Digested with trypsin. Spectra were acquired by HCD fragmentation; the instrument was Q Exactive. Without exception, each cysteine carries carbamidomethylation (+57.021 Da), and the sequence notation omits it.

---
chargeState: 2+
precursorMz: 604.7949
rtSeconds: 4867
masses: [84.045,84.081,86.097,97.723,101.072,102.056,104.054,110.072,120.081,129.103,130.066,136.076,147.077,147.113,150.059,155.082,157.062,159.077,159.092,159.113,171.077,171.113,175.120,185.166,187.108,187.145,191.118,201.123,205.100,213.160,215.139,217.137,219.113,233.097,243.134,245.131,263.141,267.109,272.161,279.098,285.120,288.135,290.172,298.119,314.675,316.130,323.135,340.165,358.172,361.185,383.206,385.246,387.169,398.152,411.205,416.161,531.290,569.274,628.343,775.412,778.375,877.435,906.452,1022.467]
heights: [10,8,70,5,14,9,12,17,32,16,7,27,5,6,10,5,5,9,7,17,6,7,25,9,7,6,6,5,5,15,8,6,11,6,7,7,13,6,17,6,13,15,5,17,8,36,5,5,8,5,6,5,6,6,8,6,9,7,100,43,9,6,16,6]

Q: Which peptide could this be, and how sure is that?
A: GGSTMFPGIADR, near certain, 99%

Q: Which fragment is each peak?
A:
175.120	y1
361.185	y3
531.290	y5
628.343	y6
314.675	y6^2
775.412	y7
906.452	y8
285.120	b4-18
416.161	b5-18
155.082	int(PG)
171.113	int(GI)
205.100	int(TM-28)
233.097	int(TM)
245.131	int(FP)
86.097	imm L/I
104.054	imm M
120.081	imm F

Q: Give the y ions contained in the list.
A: y1, y3, y5, y6, y7 and y8.

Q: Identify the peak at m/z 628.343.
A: m/z: 628.343 | Ion: y6 | Description: the last 6 residues (PGIADR), charge 1+

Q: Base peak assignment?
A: The ion y6 gives the peak at m/z 628.343; it corresponds to the last 6 residues (PGIADR), charge 1+.

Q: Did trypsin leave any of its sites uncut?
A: No missed cleavages.